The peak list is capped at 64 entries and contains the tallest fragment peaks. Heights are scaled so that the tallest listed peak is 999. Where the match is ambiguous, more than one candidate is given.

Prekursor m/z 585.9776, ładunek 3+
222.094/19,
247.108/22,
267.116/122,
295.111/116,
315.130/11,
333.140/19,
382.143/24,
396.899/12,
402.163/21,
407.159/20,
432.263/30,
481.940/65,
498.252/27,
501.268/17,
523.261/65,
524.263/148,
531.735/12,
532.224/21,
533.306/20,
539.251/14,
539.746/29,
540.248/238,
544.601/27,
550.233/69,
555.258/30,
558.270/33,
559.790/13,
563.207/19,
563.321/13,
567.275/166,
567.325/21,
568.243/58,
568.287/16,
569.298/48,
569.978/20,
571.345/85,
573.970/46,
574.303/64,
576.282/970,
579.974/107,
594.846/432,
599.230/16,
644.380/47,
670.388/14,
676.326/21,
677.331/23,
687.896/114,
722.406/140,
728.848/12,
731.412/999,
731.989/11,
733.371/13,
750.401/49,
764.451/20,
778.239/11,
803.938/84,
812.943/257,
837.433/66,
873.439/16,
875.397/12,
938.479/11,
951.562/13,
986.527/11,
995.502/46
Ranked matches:
* MYSSVPVEVPLNHKR, 99%
Cleavages seen: 7 of 14
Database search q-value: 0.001
From protein: U11/U12 small nuclear ribonucleoprotein 48 kDa protein (Snrnp48, Q9D361)
Organism: Mus musculus
Neutral mass: 1754.911 Da
Order not fixed by the main ion series: P6-E8, P10-R15
Fragment matches:
764.451: y6
432.263: y7(2+)
594.846: y10(2+)
644.380: y11(2+)
687.896: y12(2+)
731.412: y13(2+)
812.943: y14(2+)
295.111: b2
382.143: b3
568.243: b5
722.406: y13-H2O(2+)
803.938: y14-H2O(2+)
550.233: b5-H2O
875.397: b8-H2O
267.116: a2
540.248: a5
579.974: prec-H2O(3+)

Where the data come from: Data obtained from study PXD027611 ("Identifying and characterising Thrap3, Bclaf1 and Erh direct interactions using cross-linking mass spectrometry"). Source species: Mus musculus. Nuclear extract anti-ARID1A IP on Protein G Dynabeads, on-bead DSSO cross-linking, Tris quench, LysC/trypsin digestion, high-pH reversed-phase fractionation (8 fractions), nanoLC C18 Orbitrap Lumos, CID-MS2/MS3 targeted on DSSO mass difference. Conditions of this sample: strain: mouse embryonic stem cells; material: nuclear extract; treatment: DSSO cross-linking; extract: anti-ARID1A immunoprecipitation, high-pH reversed-phase fractionated. Proteins were digested with trypsin. The mass spectrometer used was Orbitrap Fusion Lumos, with CID as the fragmentation method.